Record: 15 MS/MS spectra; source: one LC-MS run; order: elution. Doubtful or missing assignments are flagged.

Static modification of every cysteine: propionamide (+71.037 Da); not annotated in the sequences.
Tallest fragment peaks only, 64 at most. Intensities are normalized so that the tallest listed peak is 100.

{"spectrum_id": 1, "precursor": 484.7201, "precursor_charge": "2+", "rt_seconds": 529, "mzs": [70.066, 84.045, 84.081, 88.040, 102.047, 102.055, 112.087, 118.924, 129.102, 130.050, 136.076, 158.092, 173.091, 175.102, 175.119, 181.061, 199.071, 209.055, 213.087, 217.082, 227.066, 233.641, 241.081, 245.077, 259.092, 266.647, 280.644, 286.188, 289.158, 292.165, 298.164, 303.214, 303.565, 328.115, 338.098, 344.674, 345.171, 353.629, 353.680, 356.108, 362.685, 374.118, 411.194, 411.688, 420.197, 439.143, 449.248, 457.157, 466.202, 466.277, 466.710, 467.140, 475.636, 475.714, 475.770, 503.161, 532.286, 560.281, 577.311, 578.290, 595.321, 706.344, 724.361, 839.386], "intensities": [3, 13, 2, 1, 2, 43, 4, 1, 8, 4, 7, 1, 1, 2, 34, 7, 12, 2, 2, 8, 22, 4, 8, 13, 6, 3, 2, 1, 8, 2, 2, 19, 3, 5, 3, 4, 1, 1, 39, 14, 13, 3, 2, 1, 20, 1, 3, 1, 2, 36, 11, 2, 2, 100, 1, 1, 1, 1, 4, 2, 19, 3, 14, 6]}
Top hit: EDEEYKR, probability 95%
Molecular formula: C40H61N11O17 | Bonds covered: 6 of 6 | Species: Bos taurus | Order not shown by the fragments: none
Peaks accounted for: [(475.71, "p-18^2"), (102.06, "a1"), (353.68, "y5-18^2"), (466.28, "y3"), (175.12, "y1"), (227.07, "b2-18"), (420.20, "y6^2"), (595.32, "y4"), (303.21, "y2"), (724.36, "y5"), (356.11, "b3-18"), (84.05, "Imm-E-18"), (245.08, "b2"), (362.69, "y5^2"), (289.16, "y4-18^2"), (217.08, "a2"), (241.08, "EE-18 internal"), (136.08, "Imm-Y"), (259.09, "EE internal"), (839.39, "y6"), (577.31, "y4-18"), (112.09, "Imm-R-17"), (449.25, "y3-17"), (374.12, "b3"), (292.17, "YK internal"), (298.16, "y4^2"), (411.19, "y6-18^2"), (84.08, "Imm-K-17"), (578.29, "y4-17"), (503.16, "b4"), (88.04, "Imm-D"), (411.69, "y6-17^2"), (286.19, "y2-17"), (158.09, "y1-17")]

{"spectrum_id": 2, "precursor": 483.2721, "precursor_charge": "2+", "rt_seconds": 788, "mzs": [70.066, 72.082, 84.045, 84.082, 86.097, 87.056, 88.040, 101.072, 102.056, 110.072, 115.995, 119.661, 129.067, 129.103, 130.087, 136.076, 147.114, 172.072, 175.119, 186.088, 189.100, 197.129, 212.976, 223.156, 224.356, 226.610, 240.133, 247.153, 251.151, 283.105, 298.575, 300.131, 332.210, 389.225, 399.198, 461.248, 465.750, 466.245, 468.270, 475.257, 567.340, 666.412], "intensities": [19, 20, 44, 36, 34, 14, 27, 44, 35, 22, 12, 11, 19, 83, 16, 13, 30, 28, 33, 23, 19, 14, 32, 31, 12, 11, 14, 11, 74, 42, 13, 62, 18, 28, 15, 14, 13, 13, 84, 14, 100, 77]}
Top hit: NGQVVGHVR, probability 60%
Peaks accounted for: [(567.34, "y5"), (468.27, "y4"), (666.41, "y6"), (300.13, "b3"), (84.05, "Imm-Q-17"), (101.07, "Imm-Q"), (283.11, "b3-17"), (175.12, "y1"), (389.23, "y7-17^2"), (172.07, "b2"), (186.09, "GQ internal"), (110.07, "Imm-H"), (72.08, "Imm-V"), (399.20, "b4"), (87.06, "a1")]

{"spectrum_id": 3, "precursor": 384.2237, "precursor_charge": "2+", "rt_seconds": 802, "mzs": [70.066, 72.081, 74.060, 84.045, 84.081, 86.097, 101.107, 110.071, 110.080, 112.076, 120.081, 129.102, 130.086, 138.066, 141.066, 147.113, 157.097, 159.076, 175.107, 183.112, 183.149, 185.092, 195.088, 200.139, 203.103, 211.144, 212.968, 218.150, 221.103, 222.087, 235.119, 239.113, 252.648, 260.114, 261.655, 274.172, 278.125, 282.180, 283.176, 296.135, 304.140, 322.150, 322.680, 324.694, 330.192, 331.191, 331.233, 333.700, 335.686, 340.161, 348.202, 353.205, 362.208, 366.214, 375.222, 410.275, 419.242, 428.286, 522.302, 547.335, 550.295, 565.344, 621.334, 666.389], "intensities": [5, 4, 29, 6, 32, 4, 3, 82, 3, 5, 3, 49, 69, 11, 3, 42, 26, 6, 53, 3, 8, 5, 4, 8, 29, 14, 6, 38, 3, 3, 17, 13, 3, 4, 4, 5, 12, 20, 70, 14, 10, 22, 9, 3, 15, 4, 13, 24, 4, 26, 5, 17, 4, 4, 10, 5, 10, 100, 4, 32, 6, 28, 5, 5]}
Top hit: HAIDIAK, probability 30%
Peaks accounted for: [(110.07, "Imm-H"), (130.09, "y1-17"), (129.10, "y1-18"), (147.11, "y1"), (218.15, "y2"), (84.08, "Imm-K-17"), (331.23, "y3"), (375.22, "p-18^2"), (200.14, "y2-18"), (550.30, "b5"), (621.33, "b6"), (86.10, "Imm-L/I"), (522.30, "a5"), (101.11, "Imm-K")]

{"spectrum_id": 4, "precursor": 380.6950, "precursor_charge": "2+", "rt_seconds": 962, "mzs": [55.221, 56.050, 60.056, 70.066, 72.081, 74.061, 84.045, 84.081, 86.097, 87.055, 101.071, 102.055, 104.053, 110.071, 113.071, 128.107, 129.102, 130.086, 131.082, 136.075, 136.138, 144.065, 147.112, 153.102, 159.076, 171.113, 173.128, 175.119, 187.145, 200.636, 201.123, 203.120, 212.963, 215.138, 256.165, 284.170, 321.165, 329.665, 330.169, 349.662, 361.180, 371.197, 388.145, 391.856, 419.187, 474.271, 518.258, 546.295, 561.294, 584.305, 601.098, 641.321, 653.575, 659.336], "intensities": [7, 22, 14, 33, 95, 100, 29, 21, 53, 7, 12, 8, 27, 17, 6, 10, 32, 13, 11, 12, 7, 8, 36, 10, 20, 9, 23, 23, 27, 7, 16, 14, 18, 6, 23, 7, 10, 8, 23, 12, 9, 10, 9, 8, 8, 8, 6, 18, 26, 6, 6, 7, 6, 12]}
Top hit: no confident match

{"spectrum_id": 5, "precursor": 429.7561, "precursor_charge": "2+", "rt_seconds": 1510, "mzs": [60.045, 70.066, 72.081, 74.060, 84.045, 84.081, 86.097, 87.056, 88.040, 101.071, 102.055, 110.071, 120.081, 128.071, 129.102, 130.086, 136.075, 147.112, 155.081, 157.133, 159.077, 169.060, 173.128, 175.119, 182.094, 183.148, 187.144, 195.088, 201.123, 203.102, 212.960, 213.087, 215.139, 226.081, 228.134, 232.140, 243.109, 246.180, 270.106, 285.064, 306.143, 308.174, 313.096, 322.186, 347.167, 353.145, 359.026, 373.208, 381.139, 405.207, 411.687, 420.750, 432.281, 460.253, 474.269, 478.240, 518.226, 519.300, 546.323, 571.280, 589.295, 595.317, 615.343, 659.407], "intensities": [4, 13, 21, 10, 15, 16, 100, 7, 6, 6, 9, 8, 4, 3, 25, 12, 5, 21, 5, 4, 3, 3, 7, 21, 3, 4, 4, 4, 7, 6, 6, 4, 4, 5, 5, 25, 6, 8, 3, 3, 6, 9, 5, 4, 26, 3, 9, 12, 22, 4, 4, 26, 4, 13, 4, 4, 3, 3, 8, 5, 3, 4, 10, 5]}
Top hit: QALNSVVK, probability 85%
Molecular formula: C37H67N11O12 | Bonds covered: 5 of 7 | Species: Bos taurus | Order not shown by the fragments: Q1-A2, S5-V6
Peaks accounted for: [(86.10, "Imm-L/I"), (420.75, "p-18^2"), (129.10, "y1-18"), (72.08, "Imm-V"), (147.11, "y1"), (84.08, "Imm-K-17"), (84.05, "Imm-Q-17"), (130.09, "y1-17"), (546.32, "y5"), (246.18, "y2"), (87.06, "Imm-N"), (101.07, "a1"), (659.41, "y6"), (60.05, "Imm-S"), (432.28, "y4"), (595.32, "b6-18"), (182.09, "b2-18")]

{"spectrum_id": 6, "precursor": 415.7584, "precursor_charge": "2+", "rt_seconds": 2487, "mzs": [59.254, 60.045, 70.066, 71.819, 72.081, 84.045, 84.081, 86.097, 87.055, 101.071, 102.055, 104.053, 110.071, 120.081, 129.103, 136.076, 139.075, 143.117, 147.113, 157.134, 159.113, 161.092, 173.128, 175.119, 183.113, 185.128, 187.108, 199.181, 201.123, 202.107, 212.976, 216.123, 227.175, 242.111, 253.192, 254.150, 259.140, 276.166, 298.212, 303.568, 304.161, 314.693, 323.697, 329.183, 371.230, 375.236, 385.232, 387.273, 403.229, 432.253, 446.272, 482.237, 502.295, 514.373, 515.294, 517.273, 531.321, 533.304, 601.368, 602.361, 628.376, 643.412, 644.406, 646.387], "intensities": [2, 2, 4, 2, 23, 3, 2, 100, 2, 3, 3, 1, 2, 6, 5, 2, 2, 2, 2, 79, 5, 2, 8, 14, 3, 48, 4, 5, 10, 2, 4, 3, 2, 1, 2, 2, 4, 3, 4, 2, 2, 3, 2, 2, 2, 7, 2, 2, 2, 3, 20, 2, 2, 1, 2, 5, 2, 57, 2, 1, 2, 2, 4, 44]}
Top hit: ALLSAVTR, probability 90%
Molecular formula: C36H67N11O11 | Bonds covered: 6 of 7 | Order not shown by the fragments: A1-L2
Peaks accounted for: [(86.10, "Imm-L/I"), (157.13, "a2"), (533.30, "y5"), (185.13, "b2"), (646.39, "y6"), (72.08, "Imm-V"), (446.27, "y4"), (175.12, "y1"), (201.12, "LS internal"), (173.13, "LS-28 internal"), (375.24, "y3"), (199.18, "LL-28 internal"), (259.14, "y2-17"), (298.21, "b3"), (276.17, "y2"), (183.11, "LS-18 internal"), (314.69, "y6-18^2"), (323.70, "y6^2"), (227.18, "LL internal"), (515.29, "y5-18"), (628.38, "y6-18"), (371.23, "y7-18^2"), (60.05, "Imm-S")]

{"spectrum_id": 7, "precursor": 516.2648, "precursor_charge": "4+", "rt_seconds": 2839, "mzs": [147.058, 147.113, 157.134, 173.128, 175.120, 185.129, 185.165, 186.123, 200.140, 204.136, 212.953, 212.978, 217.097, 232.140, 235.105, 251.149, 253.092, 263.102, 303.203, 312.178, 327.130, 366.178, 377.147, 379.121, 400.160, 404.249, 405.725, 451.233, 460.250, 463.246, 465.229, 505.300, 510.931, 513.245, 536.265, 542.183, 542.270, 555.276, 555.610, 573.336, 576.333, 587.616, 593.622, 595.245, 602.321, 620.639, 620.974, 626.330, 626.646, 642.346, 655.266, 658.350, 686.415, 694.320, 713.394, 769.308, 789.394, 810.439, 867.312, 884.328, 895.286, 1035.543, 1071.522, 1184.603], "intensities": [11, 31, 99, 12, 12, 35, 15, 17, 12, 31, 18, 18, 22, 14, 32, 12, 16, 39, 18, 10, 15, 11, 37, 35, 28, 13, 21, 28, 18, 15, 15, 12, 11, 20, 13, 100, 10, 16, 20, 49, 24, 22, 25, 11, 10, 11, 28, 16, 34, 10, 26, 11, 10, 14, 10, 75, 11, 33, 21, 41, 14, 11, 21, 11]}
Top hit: not identified

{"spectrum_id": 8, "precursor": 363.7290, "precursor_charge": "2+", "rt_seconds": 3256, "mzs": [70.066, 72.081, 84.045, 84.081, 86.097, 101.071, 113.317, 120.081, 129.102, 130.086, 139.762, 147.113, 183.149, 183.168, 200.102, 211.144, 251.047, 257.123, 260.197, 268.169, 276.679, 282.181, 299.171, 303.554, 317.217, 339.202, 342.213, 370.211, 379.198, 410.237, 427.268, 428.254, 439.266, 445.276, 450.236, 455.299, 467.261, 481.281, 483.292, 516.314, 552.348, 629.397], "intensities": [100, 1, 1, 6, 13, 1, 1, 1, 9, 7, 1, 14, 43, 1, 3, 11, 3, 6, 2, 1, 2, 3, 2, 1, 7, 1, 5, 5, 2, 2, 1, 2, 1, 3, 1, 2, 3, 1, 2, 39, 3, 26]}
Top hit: not identified

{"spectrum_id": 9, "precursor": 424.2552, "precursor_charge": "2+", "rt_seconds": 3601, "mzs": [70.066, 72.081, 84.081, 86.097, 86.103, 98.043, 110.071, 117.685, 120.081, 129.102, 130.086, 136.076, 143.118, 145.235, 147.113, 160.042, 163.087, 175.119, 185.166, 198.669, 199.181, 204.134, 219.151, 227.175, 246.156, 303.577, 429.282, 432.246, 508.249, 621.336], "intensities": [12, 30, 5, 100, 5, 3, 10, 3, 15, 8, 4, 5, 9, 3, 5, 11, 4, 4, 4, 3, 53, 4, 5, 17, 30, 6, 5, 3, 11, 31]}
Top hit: LIIFDAR, probability 50%
Peaks accounted for: [(86.10, "Imm-L/I"), (199.18, "a2"), (621.34, "y5"), (246.16, "y2"), (227.18, "b2"), (120.08, "Imm-F"), (508.25, "y4"), (175.12, "y1")]

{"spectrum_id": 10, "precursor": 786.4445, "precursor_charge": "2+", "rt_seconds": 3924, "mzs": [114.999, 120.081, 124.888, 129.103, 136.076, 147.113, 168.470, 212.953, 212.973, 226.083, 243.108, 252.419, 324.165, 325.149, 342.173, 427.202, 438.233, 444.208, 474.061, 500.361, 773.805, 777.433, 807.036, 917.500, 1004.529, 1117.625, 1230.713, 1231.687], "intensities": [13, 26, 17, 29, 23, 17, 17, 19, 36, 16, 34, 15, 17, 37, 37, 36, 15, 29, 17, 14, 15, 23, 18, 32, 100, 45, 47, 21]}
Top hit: QNVLLSATLTEGVAR, probability 90%
Molecular formula: C67H118N20O23 | Bonds covered: 5 of 14 | Species: Bos taurus | Order not shown by the fragments: Q1-N2, A7-R15
Peaks accounted for: [(1004.53, "y10"), (1230.71, "y12"), (1117.63, "y11"), (342.17, "b3"), (325.15, "b3-17"), (243.11, "b2"), (917.50, "y9"), (777.43, "p-18^2"), (324.17, "b3-18"), (226.08, "b2-17"), (438.23, "b4-17")]

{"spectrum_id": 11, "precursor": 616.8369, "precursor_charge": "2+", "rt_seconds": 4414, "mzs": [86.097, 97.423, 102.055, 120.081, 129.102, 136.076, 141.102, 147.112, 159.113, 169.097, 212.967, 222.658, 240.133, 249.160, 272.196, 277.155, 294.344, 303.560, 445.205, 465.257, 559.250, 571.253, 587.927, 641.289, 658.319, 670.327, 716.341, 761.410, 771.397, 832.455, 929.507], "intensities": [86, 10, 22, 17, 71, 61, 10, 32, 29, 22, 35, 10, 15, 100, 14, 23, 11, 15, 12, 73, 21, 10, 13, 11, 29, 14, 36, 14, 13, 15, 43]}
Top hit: no reliable match

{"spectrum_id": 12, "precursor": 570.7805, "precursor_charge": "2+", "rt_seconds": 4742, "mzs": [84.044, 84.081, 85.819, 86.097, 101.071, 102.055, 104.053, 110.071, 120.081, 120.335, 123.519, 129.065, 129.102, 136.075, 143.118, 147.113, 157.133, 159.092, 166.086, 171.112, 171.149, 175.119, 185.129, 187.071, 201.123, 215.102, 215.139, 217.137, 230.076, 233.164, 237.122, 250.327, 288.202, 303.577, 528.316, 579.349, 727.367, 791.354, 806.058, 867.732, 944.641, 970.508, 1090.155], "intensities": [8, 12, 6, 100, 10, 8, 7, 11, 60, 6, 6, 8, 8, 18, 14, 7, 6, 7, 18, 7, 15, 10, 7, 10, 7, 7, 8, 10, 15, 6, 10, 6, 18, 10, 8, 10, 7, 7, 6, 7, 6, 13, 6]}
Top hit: no reliable match

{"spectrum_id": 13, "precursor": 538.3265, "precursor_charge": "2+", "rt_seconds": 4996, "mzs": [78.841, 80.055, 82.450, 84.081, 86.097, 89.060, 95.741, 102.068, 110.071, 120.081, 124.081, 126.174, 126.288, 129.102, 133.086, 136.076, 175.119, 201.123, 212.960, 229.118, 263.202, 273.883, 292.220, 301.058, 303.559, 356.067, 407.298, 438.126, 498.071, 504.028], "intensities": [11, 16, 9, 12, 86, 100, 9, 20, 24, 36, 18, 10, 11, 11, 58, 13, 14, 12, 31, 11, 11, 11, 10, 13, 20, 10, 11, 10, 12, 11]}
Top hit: unknown

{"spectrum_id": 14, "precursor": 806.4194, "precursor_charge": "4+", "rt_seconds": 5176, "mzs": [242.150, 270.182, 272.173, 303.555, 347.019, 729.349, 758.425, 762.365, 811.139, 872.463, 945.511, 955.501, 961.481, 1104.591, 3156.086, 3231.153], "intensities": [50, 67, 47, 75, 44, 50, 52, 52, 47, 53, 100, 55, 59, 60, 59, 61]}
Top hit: unknown

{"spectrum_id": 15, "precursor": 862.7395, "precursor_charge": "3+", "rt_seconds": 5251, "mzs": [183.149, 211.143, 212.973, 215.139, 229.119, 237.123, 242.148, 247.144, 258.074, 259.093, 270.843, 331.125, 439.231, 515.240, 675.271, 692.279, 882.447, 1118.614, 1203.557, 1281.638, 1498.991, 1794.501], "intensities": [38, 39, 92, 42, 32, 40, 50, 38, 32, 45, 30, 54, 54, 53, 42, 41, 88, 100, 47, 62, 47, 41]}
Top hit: unknown

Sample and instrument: The sample was sourced from Bos taurus. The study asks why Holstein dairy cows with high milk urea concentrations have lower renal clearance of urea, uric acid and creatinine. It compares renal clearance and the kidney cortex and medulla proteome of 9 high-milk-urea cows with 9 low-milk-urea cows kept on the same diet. Recorded for this sample: strain: German Holstein; material: kidney cortex and medulla; medium: total mixed ration, 15% crude protein. Proteolytic enzyme: trypsin. Measured on Q Exactive HF.